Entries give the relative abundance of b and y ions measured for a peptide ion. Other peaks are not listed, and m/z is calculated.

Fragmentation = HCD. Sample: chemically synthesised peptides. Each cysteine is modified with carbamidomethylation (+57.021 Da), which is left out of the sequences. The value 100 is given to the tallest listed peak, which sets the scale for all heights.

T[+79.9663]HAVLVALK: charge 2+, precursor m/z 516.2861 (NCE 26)
mz=147.113 int=35 <y1>
mz=260.197 int=17 <y2>
mz=319.080 int=9 <b2>
mz=331.234 int=13 <y3>
mz=390.117 int=4 <b3>
mz=425.779 int=50 <y8++>
mz=430.302 int=8 <y4>
mz=543.386 int=16 <y5>
mz=602.270 int=3 <b5>
mz=642.455 int=40 <y6>
mz=701.338 int=3 <b6>
mz=713.492 int=100 <y7>
mz=772.375 int=6 <b7>
mz=850.551 int=8 <y8>
mz=885.459 int=2 <b8>

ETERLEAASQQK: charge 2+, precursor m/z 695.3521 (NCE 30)
mz=147.113 int=52 <y1>
mz=275.171 int=50 <y2>
mz=403.230 int=5 <y3>
mz=450.725 int=4 <b8++>
mz=490.262 int=45 <y4>
mz=494.241 int=14 <b9++>
mz=515.786 int=20 <y9++>
mz=516.241 int=7 <b4>
mz=561.299 int=17 <y5>
mz=622.299 int=6 <b11++>
mz=629.325 int=5 <b5>
mz=630.831 int=28 <y11++>
mz=632.336 int=26 <y6>
mz=758.368 int=42 <b6>
mz=829.405 int=31 <b7>
mz=900.442 int=83 <b8>
mz=987.474 int=46 <b9>
mz=1115.533 int=100 <b10>
mz=1243.591 int=52 <b11>

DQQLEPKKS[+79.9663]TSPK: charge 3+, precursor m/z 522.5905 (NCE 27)
mz=147.113 int=2 <y1>
mz=244.093 int=65 <b2>
mz=244.166 int=14 <y2>
mz=331.198 int=2 <y3>
mz=364.173 int=4 <y6++>
mz=372.151 int=20 <b3>
mz=432.245 int=6 <y4>
mz=476.747 int=64 <y8++>
mz=485.235 int=8 <b4>
mz=541.268 int=14 <y9++>
mz=597.810 int=75 <y10++>
mz=614.278 int=4 <b5>
mz=661.839 int=100 <y11++>
mz=727.339 int=3 <y6>
mz=952.486 int=10 <y8>

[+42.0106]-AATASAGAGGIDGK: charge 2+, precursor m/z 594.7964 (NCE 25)
mz=147.113 int=40 <y1>
mz=185.092 int=24 <b2>
mz=204.134 int=17 <y2>
mz=286.140 int=25 <b3>
mz=319.161 int=19 <y3>
mz=357.177 int=28 <b4>
mz=444.209 int=20 <b5>
mz=489.267 int=19 <y5>
mz=502.754 int=15 <y12++>
mz=546.288 int=24 <y6>
mz=617.325 int=13 <y7>
mz=674.347 int=100 <y8>
mz=745.384 int=49 <y9>
mz=832.416 int=95 <y10>
mz=903.453 int=37 <y11>
mz=1004.501 int=12 <y12>

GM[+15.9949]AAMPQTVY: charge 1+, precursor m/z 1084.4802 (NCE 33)
mz=182.081 int=6 <y1>
mz=205.064 int=20 <b2>
mz=276.101 int=66 <b3>
mz=281.150 int=5 <y2>
mz=347.138 int=64 <b4>
mz=478.179 int=23 <b5>
mz=510.256 int=7 <y4>
mz=607.309 int=100 <y5>
mz=703.290 int=3 <b7>
mz=738.349 int=9 <y6>
mz=804.338 int=4 <b8>
mz=809.386 int=1 <y7>
mz=903.406 int=2 <b9>

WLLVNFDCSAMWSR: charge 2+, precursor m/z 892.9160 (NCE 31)
mz=175.119 int=13 <y1>
mz=262.151 int=14 <y2>
mz=300.171 int=100 <b2>
mz=413.255 int=42 <b3>
mz=448.230 int=11 <y3>
mz=512.323 int=5 <b4>
mz=579.271 int=3 <y4>
mz=650.308 int=6 <y5>
mz=737.340 int=13 <y6>
mz=897.371 int=30 <y7>
mz=1012.398 int=45 <y8>
mz=1159.466 int=34 <y9>
mz=1273.509 int=91 <y10>
mz=1372.577 int=50 <y11>
mz=1485.661 int=36 <y12>